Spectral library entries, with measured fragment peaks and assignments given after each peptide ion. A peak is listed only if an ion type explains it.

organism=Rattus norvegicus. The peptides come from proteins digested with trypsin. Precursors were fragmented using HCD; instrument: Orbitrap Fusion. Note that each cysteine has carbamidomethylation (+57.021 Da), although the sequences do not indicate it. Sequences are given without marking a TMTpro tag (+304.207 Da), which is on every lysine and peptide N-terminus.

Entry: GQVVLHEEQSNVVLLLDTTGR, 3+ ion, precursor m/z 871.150
158.09	8	y1-NH3
175.12	17	y1
249.10	8	internal HE-H2O
251.15	9	internal LH
267.11	19	internal HE
305.21	8	tag ion
362.24	10	b1
380.19	10	internal LHE
434.24	74	y4
469.79	21	b6++
490.29	41	b2
534.31	29	b7++
549.26	12	y5
561.37	14	a3
589.36	84	b3
598.83	15	b8++
660.44	12	a4
662.35	12	y6
662.86	15	b9++
688.43	100	b4
763.40	12	b11++
775.43	19	y7
801.51	73	b5
812.93	8	b12++
888.51	28	y8
987.58	34	y9
1086.65	12	y10
1200.69	9	y11
1287.72	17	y12
1415.78	8	y13
1544.82	14	y14
1673.87	8	y15
1674.88	9	y15 isotope
Confidence in the match: 0.99

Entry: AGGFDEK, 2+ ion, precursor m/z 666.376
305.21	66	tag ion
348.26	44	a1
376.25	82	b1
451.32	71	y1
462.30	13	a3
490.29	62	b3
562.35	15	y2-H2O
580.36	84	y2
609.37	15	a4
637.36	25	b4
695.39	29	y3
752.39	100	b5
842.46	23	y4
853.44	8	a6
881.43	28	b6
956.50	22	y6
Confidence in the match: 0.95

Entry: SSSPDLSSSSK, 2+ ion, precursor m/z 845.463
213.09	15	internal PD
305.21	40	tag ion
364.25	11	a1
392.25	46	b1
451.32	52	y1
461.27	18	b2-H2O
479.28	25	b2
538.32	25	a3
538.35	38	y2
548.30	23	b3-H2O
566.31	55	b3
625.38	26	y3
712.42	34	y4
778.39	100	b5
799.45	34	y5
891.47	15	b6
912.53	38	y6
978.50	21	b7
1124.61	42	y8
1298.67	13	y10
Confidence in the match: 0.99

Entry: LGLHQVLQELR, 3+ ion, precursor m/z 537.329
158.09	20	y1-NH3
175.12	47	y1
242.15	12	internal LQ
251.15	9	internal LH
258.11	8	internal QE
266.12	11	internal HQ
271.18	11	y2-NH3
288.20	60	y2
305.21	14	tag ion
341.22	8	internal QVL
363.23	19	b4++
371.19	12	internal LQE
390.30	12	a1
417.25	7	y3
418.30	38	b1
427.26	20	b5++
475.32	100	b2
545.30	9	y4
560.41	42	a3
588.40	95	b3
658.39	28	y5
697.47	8	a4
725.46	12	b4
757.46	34	y6
868.49	13	y7-NH3
885.52	18	y7
1022.57	7	y8
Confidence in the match: 0.99

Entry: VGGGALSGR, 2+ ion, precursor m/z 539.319
158.09	66	y1-NH3
175.12	100	y1
215.11	26	y2-NH3
232.14	18	y2
243.11	28	internal GGGA
302.15	35	y3-NH3
305.21	67	tag ion
376.29	37	a1
404.28	45	b1
575.35	50	b4
646.38	76	b5
674.36	62	y8
Confidence in the match: 0.99